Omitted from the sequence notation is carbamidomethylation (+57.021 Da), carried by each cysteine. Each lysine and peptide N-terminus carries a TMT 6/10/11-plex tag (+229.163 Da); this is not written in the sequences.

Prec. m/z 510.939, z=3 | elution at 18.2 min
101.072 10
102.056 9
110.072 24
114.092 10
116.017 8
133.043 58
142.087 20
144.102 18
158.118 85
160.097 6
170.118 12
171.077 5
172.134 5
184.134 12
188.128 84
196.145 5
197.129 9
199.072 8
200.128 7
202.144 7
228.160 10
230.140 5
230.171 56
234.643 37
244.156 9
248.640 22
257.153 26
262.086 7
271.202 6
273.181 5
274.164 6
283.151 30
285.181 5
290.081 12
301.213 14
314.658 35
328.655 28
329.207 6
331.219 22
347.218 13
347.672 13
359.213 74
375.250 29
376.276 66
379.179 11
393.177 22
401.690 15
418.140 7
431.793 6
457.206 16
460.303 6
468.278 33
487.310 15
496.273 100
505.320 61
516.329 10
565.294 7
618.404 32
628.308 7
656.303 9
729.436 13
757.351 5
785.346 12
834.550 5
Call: EHCEQLEK (very high)
Mods: only the fixed ones | Molecular formula: C59[13C]8H109N15[15N]2O21S | Calculated monoisotopic mass: 1529.7914 Da | Matched intensity: 55% | Precursor neutral mass: 1529.795 Da | Order not fixed by the main ion series: none
Assigned peaks: imm. Q 101.072, imm. E 102.056, imm. H 110.072, imm. C(cam) 133.043, tag ion 230.171, y2-H2O++ 244.156, b2++ 248.640, int. CE-CO 262.086, int. CE 290.081, b3++ 328.655, a1+ 331.219, b1+ 359.213, y1+ 376.276, b4++ 393.177, int. CEQ 418.140, b5++ 457.206, a2+ 468.278, y2-H2O+ 487.310, b2+ 496.273, y2+ 505.320, y3+ 618.404, a3+ 628.308, b3+ 656.303, y4-NH3+ 729.436, a4+ 757.351, b4+ 785.346

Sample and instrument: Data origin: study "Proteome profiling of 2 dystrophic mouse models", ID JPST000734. Sample from Mus musculus. Conditions of this sample: strain: C57BL/6 background; material: tibialis anterior muscle; health: mixed: healthy and Duchenne muscular dystrophy models; time: 80 weeks of age; multiplexed genotypes: wild type, mdx, mdx52 (3 mice each); fraction: IEF fraction 66. Protein cleavage by trypsin. Fragmentation by HCD; spectra measured on Q Exactive.